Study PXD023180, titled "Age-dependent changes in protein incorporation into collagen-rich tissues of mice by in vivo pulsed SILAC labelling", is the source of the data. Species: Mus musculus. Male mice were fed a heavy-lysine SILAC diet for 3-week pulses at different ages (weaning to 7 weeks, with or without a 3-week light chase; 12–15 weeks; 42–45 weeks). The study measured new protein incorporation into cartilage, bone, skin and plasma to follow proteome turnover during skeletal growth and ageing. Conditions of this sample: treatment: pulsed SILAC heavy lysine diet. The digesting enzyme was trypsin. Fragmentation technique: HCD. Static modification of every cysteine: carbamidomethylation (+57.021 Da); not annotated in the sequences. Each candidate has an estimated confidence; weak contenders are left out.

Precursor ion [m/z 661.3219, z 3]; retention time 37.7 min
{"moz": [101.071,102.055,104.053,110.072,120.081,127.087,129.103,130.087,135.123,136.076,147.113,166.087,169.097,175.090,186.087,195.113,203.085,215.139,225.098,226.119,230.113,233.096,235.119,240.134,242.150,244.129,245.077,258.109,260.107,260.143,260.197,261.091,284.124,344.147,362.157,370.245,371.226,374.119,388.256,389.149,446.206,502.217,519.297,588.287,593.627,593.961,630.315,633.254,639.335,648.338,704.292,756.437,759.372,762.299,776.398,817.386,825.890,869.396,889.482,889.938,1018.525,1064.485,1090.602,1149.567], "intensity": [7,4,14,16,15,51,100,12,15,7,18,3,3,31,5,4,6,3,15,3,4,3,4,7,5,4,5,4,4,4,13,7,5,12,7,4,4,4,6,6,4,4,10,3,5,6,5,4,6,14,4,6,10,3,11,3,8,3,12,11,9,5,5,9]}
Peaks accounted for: y1 +K (147.113), y2 +L (260.197), y3 +Q (388.256), y4 +M (519.297), y5 +E (648.338), y6 +Q (776.398), y7 +L (889.482), y8 +E (1018.525), y9 +M (1149.567), y10²⁺ +K (639.335), y13²⁺ +DEE (825.890), y14²⁺ +K (889.938), y14³⁺ (593.627), b2 +AM (203.085), b4 +KD (446.206), b6 +EE (704.292), y1-H2O (129.103), y1-NH3 (130.087), y3-H2O (370.245), y3-NH3 (371.226), y6-NH3 (759.372), a2 (175.090), DEE internal (374.119), QEM internal (389.149), KDEE internal (502.217), immonium Q (101.071), immonium E (102.055), immonium M (104.053), y14³⁺+i (593.961)
Match: AMKDEEKMELQEMQLK isolated at M+1, high, 90%
Mods: none; Theoretical neutral mass: 1979.9366 Da; Bonds covered: 13 of 15; Neutral mass: 1980.944 Da (M+1 peak); Order taken from the database: A1-M2